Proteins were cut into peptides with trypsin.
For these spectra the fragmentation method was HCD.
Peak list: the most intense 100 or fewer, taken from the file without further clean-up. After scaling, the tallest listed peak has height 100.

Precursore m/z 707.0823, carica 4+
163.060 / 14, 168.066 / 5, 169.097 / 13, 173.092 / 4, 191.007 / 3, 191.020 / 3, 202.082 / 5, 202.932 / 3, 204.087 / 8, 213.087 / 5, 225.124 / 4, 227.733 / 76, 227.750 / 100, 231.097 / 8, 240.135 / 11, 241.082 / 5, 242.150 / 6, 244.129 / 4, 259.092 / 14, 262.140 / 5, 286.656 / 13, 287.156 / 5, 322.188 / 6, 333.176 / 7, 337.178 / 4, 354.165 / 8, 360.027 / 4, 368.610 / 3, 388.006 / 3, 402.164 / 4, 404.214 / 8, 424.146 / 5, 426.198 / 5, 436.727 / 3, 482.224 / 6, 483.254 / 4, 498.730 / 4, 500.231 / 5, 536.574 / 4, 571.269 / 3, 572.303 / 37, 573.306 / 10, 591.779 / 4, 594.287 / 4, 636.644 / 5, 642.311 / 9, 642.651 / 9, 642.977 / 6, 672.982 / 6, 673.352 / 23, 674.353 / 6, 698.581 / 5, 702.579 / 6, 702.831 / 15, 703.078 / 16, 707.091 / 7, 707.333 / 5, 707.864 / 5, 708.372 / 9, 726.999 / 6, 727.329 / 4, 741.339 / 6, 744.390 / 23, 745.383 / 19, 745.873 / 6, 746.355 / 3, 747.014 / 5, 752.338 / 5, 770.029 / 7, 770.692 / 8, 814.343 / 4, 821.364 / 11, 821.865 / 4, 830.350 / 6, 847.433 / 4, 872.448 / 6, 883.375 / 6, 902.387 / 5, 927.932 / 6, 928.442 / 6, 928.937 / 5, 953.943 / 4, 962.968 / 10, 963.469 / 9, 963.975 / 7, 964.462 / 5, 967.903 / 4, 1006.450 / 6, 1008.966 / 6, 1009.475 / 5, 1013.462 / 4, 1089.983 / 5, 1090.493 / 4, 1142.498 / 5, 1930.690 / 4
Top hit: EELQAN[+0.9840]GSAPAADKEEPASGGAATPAAADK
ID confidence: 0.85
Close rivals: something unlisted, probability 0.15
Mods: deamidation on N6
Formula: C116H185N33O49
Error: +0.1 ppm
Share of listed intensity explained: 41%
Observed mass: 2824.300 Da
Order not fixed by the main ion series: L3-Q4, N6-S8, P10-E16, P17-G20, G21-A22, P25-A26, D29-K30
Labelled peaks: 262.140 y2; 333.176 y3; 404.214 y4; 572.303 y6; 286.656 y6++; 673.352 y7; 337.178 y7++; 744.390 y8; 872.448 y10; 436.727 y10++; 962.968 y21++; 642.311 y21+++; 259.092 b2; 500.231 b4; 571.269 b5; 830.350 b8; 821.364 b16++; 244.129 y2-H2O; 241.082 b2-H2O; 354.165 b3-H2O; 482.224 b4-H2O; 883.375 b9-H2O; 231.097 a2; 702.579 precursor-H2O++++; 702.831 precursor-NH3++++; 202.082 int. SGG; 240.135 int. APA; 426.198 int. PAAAD; 483.254 int. PAADK; 287.156 y6++ M+1; 573.306 y6 M+1; 642.651 y21+++ M+1; 674.353 y7 M+1; 703.078 precursor-NH3++++ M+1; 821.865 b16++ M+1; 963.469 y21++ M+1; 963.975 y21++ M+2